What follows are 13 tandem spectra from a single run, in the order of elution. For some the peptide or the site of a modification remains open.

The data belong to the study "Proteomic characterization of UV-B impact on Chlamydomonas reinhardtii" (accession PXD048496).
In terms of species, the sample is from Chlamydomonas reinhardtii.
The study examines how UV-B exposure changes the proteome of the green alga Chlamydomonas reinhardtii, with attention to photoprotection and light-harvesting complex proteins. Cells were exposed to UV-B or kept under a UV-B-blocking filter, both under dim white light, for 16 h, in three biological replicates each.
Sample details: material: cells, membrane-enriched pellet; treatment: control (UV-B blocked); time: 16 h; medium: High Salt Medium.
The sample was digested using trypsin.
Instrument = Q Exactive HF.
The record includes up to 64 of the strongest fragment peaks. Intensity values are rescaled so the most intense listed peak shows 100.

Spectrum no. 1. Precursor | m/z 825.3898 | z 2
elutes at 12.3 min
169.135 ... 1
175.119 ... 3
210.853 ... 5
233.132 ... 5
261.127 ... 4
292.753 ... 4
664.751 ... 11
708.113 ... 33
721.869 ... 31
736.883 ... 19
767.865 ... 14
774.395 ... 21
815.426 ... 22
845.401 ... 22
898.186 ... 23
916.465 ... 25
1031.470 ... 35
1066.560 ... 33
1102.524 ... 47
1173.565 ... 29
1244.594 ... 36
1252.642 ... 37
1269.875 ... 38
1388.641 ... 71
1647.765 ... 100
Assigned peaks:
y1 175.119
y6 774.395
y8 916.465
y9 1031.470
y10 1102.524
y11 1173.565
y12 1244.594
y14 1388.641
b2 261.127
a2 233.132
Plausible peptides:
#1 M(+15.99)LGSAAADAASQQQQR at M+1 (firm, 99%)
Modified residues: oxidation on M1
Molecular formula: C64H109N23O26S
Neutral mass: 1648.765 Da (M+1 peak)

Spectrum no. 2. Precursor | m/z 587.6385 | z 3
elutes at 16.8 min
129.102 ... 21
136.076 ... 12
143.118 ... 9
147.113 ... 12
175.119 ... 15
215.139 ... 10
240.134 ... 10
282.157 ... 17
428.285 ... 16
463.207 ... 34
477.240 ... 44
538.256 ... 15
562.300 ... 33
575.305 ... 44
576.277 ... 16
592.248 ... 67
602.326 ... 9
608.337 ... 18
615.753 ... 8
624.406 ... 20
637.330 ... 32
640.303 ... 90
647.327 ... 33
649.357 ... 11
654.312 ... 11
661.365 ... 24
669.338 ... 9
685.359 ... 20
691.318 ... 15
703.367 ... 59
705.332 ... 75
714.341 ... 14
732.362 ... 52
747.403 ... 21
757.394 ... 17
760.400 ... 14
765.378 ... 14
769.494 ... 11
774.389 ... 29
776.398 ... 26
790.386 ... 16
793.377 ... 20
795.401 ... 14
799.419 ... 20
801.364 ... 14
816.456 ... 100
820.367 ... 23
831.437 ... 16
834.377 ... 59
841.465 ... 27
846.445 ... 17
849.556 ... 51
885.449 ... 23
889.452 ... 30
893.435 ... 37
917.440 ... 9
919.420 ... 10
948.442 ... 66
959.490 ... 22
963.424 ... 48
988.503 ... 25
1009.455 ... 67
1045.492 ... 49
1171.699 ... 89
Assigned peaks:
y1 175.119
y4 463.207
y5 592.248
y6 705.332
y7 834.377
y8 963.424
y13^2 795.401
b11^2 649.357
a2 143.118
Plausible peptides:
#1 GLKKEQLEELEC(+57.02)AGR at M+1 (firm, 99%)
Modified residues: carbamidomethylation on C12
Molecular formula: C73H126N22O26S
Neutral mass: 1759.894 Da (M+1 peak)

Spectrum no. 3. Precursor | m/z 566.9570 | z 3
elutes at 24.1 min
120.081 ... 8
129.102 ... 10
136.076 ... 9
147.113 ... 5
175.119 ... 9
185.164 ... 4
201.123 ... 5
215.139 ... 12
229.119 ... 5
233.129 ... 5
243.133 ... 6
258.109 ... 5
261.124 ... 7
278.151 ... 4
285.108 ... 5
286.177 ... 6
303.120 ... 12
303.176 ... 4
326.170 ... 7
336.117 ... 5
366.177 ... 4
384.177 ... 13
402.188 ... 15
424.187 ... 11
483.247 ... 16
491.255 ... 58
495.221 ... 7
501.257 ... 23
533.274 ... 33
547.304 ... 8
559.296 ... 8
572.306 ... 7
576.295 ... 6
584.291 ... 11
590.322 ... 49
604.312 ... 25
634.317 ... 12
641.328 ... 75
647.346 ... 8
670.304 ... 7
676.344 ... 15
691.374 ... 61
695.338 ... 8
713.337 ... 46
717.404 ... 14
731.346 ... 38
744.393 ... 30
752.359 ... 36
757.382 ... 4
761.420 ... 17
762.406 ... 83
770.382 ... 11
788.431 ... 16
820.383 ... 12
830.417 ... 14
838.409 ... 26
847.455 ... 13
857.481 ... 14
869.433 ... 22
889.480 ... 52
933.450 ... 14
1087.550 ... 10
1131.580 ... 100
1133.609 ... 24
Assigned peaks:
y1 147.113
y5 641.328
y7 869.433
b2 303.120
b3 402.188
b4 501.257
b6 731.346
b6^2 366.177
b7 830.417
y1-H2O 129.102
y2-NH3 201.123
y6-H2O 752.359
b2-H2O 285.108
b3-H2O 384.177
b4-H2O 483.247
b5-H2O 584.291
b6-H2O 713.337
internal VEP 326.170
internal PYY 424.187
internal PYYA 495.221
imm. Y 136.076
Plausible peptides:
#1 (+27.99)-HHVVTEVVEPYYAK (fair, 70%)
Neutral mass: 1697.849 Da

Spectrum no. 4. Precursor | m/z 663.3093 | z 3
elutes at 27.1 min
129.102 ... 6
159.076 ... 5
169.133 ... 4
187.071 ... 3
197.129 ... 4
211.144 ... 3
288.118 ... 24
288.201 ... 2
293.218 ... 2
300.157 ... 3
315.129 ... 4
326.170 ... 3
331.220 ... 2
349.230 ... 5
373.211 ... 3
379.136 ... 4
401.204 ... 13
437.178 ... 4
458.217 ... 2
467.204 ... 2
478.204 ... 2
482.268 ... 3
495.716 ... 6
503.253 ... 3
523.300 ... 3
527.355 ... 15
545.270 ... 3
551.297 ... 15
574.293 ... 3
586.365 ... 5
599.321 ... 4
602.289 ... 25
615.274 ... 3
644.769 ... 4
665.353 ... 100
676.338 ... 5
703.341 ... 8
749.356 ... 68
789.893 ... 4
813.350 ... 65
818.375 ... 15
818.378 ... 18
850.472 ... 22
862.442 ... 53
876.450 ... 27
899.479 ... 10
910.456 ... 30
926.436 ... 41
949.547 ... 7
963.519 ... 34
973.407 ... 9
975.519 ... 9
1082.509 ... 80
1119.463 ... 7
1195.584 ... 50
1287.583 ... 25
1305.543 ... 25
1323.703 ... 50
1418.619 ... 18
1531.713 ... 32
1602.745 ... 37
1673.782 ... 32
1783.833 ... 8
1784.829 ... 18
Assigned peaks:
y2 331.220
y5 703.341
y6 818.375
y7^2 467.204
y8^2 495.716
y9 1119.463
y10 1305.543
y11 1418.619
y12 1531.713
y13 1602.745
y14 1673.782
b2 187.071
b3 315.129
y15-H2O 1783.833
y15-NH3 1784.829
a2 159.076
Plausible peptides:
#1 GEQAALIWEGN(+0.98)DENERR (firm, 98%)
Modified residues: deamidation on N11
Molecular formula: C82H126N26O32
Mass error: +1.5 ppm
Neutral mass: 1986.906 Da

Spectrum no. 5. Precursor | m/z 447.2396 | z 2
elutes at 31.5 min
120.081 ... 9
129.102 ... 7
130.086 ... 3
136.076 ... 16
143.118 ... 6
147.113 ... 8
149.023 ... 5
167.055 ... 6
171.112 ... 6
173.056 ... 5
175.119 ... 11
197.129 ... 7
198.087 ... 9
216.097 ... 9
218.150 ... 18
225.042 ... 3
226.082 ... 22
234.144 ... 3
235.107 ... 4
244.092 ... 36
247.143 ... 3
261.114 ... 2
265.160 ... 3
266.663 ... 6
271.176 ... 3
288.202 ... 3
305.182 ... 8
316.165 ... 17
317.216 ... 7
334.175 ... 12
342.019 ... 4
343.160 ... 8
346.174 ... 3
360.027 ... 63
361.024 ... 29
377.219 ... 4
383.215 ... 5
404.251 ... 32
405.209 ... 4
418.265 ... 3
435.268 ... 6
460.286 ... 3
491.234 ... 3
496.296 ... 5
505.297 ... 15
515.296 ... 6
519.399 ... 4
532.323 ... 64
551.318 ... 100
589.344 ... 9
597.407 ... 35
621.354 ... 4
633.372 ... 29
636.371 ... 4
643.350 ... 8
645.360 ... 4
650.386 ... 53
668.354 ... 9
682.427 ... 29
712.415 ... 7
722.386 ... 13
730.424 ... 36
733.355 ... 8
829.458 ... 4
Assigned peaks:
y1 147.113
y2 218.150
y3 317.216
y4 404.251
y5 551.318
y6 650.386
b2 173.056
b3 244.092
b4 343.160
y1-H2O 129.102
y1-NH3 130.086
b3-H2O 226.082
a3 216.097
internal VFS-H2O 316.165
internal VFS 334.175
imm. F 120.081
Plausible peptides:
#1 (+27.99)-GSAVFSVAK (good, 85%)
Modified residues: formylation on the N-terminus
Molecular formula: C40H64N10O13
Mass error: -0.9 ppm
Neutral mass: 892.465 Da

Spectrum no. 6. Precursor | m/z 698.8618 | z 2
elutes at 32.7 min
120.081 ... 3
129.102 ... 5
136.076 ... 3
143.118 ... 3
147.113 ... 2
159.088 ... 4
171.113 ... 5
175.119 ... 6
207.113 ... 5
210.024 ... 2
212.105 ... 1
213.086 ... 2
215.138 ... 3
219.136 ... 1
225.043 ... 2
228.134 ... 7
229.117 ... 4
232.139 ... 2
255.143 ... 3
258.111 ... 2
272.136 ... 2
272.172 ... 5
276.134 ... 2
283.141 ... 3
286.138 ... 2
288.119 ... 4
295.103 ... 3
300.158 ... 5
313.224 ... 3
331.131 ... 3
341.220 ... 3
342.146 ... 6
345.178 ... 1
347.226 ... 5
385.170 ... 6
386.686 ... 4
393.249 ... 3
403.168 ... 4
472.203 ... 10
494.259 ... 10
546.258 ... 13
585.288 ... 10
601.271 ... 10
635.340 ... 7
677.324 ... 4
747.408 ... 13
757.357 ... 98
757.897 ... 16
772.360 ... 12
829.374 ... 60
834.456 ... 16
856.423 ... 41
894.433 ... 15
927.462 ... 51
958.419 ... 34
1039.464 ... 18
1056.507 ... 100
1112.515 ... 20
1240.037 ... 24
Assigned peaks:
y1 175.119
y5 601.271
y7 757.357
y8 856.423
y9 927.462
y10 1056.507
b2 171.113
b3 228.134
b4 341.220
y2-NH3 272.136
a2 143.118
a4 313.224
Plausible peptides:
#1 GLGLEAVGVNTD(-18.01)NR (fair, 75%)
#2 GLGLEAVGVNT(-18.01)DNR (speculative, 15%)
The peaks do not settle the modification site.
Neutral mass: 1395.709 Da

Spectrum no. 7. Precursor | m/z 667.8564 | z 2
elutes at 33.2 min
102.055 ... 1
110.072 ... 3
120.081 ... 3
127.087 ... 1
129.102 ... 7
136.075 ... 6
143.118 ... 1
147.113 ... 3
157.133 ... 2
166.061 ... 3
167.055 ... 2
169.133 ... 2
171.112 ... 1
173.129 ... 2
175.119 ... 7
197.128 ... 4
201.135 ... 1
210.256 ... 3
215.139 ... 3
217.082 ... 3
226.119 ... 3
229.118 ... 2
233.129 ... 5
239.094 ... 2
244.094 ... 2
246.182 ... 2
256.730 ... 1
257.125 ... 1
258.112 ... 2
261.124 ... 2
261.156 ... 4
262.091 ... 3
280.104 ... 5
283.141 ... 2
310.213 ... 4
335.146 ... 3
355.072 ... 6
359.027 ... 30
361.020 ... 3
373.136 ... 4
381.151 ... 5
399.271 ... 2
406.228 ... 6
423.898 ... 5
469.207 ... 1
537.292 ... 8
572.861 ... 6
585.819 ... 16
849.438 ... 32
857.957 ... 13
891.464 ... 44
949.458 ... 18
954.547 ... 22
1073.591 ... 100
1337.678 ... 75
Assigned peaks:
y1 147.113
y2 261.156
b1 166.061
b2 280.104
b3 381.151
y1-H2O 129.102
b2-H2O 262.091
imm. E 102.055
imm. H 110.072
Plausible peptides:
#1 (+27.99)-HNTPLLEQLNK (tentative, 40%)
Neutral mass: 1333.698 Da

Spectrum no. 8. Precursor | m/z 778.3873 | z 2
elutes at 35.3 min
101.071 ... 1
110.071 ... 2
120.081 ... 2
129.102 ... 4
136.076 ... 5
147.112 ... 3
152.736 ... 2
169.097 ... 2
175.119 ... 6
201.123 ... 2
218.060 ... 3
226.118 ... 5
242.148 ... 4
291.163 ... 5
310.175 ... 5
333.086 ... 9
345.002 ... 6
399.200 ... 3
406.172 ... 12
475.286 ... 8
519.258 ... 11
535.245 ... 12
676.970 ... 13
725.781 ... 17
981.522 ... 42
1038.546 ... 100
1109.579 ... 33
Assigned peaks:
y1 175.119
y9 981.522
y10 1038.546
y11 1109.579
b2 218.060
b3 333.086
internal AP 169.097
internal AGP 226.118
internal LAG 242.148
Plausible peptides:
#1 GC(+57.02)DLAGPEAPLAEVR at M+1 (good, 85%)
Modified residues: carbamidomethylation on C2
Molecular formula: C65H107N19O23S
Neutral mass: 1554.760 Da (M+1 peak)

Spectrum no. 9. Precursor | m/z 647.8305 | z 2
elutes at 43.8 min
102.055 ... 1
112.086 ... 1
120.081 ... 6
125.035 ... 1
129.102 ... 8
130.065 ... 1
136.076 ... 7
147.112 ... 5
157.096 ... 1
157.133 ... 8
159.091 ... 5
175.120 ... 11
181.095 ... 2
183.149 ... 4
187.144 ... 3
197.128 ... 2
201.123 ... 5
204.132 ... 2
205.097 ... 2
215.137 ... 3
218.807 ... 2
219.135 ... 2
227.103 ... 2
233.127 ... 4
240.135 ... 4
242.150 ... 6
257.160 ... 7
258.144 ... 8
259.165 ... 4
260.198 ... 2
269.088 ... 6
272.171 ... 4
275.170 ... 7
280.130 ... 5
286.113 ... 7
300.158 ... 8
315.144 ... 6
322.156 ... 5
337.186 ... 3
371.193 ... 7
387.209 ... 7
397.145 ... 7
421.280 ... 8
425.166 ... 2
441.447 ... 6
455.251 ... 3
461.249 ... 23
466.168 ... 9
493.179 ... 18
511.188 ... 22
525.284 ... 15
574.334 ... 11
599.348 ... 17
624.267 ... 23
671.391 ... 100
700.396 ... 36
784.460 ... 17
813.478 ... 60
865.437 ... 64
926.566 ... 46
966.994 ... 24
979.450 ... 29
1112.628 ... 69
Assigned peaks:
y1 147.112
y2 275.170
y3 461.249
y4 574.334
y5 671.391
y6 784.460
b3 286.113
b5 511.188
b6 624.267
y1-H2O 129.102
y2-H2O 257.160
y2-NH3 258.144
b3-NH3 269.088
b4-NH3 397.145
b5-H2O 493.179
internal PLWQ 525.284
imm. W 159.091
Plausible peptides:
#1 NNGQN(-17.03)LPLWQK (speculative, 35%)
#2 NNGQ(-17.03)NLPLWQK (speculative, 30%)
The peaks do not settle the modification site.
Neutral mass: 1293.646 Da

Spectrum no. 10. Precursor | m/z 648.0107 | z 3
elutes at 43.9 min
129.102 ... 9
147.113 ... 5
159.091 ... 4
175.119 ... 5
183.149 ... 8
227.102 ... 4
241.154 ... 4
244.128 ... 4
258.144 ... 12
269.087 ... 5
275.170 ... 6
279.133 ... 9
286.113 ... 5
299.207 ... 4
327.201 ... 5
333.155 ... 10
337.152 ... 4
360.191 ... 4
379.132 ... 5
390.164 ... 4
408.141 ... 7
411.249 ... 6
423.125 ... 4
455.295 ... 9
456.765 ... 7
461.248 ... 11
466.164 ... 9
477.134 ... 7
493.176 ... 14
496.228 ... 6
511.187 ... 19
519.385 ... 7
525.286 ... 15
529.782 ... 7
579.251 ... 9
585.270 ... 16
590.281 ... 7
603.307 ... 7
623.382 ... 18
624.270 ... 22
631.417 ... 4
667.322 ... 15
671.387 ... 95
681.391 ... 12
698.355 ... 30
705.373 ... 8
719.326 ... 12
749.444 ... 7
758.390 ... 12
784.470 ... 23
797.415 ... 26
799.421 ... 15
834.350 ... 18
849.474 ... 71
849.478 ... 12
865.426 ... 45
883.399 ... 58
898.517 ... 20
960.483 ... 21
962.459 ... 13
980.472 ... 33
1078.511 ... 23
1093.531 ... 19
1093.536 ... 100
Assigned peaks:
y5 667.322
y7 883.399
y9 1093.536
b3 327.201
b4 455.295
b6 681.391
b8 849.478
a1 129.102
a3 299.207
internal PLSEY 590.281
Plausible peptides:
#1 (+27.99)-KGLKPEPAPLSEYEDKL (speculative, 25%)
#2 K(+27.99)GLKPEPAPLSEYEDKL (speculative, 15%)
The peaks do not settle the modification site.
Neutral mass: 1941.010 Da

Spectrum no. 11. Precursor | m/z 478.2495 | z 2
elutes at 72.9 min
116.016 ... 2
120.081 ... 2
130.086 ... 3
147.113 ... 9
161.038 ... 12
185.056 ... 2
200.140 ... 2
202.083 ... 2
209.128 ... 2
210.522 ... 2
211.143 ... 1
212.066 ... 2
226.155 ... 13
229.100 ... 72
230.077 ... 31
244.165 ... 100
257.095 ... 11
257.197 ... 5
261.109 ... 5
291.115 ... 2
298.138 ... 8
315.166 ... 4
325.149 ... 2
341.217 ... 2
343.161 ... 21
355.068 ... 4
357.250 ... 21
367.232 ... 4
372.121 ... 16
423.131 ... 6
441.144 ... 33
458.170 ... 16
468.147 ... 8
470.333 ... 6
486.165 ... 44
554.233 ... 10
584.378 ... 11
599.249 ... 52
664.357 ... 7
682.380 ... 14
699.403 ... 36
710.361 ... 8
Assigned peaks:
y1 147.113
y2 244.165
y3 357.250
y4 470.333
y5 584.378
y6 699.403
b2 257.095
b3 372.121
b4 486.165
b5 599.249
y1-NH3 130.086
y2-H2O 226.155
y6-NH3 682.380
a1 116.016
a2 229.100
a4 458.170
internal DN-CO 202.083
internal LP 211.143
internal DN 230.077
internal NLL 341.217
internal IDN 343.161
Plausible peptides:
#1 C(+39.99)IDNLLPK (fair, 75%)
Neutral mass: 954.484 Da

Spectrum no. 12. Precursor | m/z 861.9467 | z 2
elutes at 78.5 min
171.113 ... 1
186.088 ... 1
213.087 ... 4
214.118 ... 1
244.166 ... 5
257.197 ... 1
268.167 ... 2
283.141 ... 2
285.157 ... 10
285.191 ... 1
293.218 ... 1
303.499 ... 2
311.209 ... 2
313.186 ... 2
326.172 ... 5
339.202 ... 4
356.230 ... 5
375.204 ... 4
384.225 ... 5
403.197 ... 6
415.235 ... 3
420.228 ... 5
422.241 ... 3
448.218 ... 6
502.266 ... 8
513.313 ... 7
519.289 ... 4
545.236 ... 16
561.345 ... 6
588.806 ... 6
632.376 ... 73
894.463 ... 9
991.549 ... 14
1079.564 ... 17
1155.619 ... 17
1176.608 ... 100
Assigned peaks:
y4 422.241
y6 632.376
y11 1079.564
y12 1176.608
y12^2 588.806
b3 186.088
b4 285.157
b5 384.225
a5 356.230
internal LG 171.113
internal DP 213.087
internal GGV 214.118
internal PLG 268.167
internal PGGA 283.141
internal GGVV 313.186
internal DPL 326.172
internal PLGF 415.235
internal PGGAFD 545.236
Plausible peptides:
#1 AGGVVYPGGAFDPLGFAK (good, 90%)
Modified residues: none
Molecular formula: C82H119N19O22
Mass error: +0.7 ppm
Neutral mass: 1721.879 Da

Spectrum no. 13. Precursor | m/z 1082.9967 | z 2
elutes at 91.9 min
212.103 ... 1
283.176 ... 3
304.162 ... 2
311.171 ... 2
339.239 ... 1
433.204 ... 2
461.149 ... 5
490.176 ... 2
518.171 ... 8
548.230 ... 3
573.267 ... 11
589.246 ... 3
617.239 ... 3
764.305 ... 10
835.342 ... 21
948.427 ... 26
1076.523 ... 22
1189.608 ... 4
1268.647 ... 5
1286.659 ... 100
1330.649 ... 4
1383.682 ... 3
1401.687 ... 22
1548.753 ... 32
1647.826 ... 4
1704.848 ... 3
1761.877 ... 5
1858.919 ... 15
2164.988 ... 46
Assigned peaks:
y2 304.162
y3 433.204
y4 548.230
y7 835.342
y8 948.427
y9 1076.523
y10 1189.608
y11 1286.659
y13 1548.753
y14 1647.826
y15 1704.848
y16 1761.877
y17 1858.919
b4 461.149
b5 518.171
b6 617.239
b7 764.305
b12 1330.649
b13 1401.687
y11-H2O 1268.647
b13-H2O 1383.682
a5 490.176
a6 589.246
precursor 2164.988
internal PGG 212.103
internal PGGV 311.171
internal PLK 339.239
internal PGGVFD 573.267
Plausible peptides:
#1 C(+39.99)YPGGVFDPLKLASEDEER (fair, 75%)
Neutral mass: 2163.979 Da